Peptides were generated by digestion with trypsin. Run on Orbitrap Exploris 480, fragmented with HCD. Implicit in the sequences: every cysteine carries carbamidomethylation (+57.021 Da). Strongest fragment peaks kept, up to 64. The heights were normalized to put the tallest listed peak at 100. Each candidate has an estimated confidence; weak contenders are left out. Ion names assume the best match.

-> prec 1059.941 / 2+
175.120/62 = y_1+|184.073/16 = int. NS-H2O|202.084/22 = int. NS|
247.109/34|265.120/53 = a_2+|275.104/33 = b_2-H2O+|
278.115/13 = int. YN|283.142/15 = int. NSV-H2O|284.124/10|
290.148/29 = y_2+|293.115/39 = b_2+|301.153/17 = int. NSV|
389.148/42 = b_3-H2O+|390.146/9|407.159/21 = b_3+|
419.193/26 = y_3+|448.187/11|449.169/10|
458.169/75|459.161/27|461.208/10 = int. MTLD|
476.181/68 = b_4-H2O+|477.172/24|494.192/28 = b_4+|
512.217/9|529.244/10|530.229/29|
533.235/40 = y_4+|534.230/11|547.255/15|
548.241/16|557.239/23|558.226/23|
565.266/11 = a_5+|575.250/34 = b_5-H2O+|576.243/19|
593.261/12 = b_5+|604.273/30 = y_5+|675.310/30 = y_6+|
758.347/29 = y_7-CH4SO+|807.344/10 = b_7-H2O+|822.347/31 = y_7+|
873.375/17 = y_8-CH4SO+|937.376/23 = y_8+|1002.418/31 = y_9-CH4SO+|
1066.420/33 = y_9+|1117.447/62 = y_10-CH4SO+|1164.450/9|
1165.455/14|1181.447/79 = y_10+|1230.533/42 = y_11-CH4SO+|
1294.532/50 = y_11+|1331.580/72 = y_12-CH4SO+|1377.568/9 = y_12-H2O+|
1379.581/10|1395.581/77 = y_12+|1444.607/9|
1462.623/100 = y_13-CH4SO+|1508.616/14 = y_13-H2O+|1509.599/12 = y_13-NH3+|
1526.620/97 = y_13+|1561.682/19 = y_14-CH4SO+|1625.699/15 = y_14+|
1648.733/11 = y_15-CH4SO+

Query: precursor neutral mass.
The m/z less the proton mass (1.00728), all multiplied by 2, is 2117.867 Da.

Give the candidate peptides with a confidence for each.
{"EYNSVMTLDEDM[Oxidation]AANEDR": "near certain, 99%"}

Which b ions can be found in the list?
b2, b3, b4 and b5.

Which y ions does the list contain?
y1, y2, y3, y4, y5, y6, y7, y8, y9, y10, y11, y12, y13 and y14.